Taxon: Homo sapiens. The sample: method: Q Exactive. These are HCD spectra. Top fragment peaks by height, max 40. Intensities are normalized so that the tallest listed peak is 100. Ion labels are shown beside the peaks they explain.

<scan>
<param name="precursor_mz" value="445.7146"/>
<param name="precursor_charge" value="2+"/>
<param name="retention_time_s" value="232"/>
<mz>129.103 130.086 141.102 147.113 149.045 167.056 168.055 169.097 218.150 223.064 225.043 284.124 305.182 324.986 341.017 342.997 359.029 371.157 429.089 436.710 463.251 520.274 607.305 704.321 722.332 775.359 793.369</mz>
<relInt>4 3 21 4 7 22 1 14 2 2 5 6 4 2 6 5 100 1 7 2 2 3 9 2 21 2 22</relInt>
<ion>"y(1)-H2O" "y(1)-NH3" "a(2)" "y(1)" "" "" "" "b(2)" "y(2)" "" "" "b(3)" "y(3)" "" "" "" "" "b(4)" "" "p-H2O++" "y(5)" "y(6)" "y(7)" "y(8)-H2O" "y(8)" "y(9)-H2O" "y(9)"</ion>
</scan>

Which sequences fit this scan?
PADSGGTSAK
Probability correct: 0.99
Close rivals: none in contention

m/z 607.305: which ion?
m/z: 607.305 | Ion: y(7) | Description: the last 7 residues (SGGTSAK), charge 1+

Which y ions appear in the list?
y1, y2, y3, y5, y6, y7, y8 and y9.

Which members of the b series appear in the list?
b2, b3 and b4.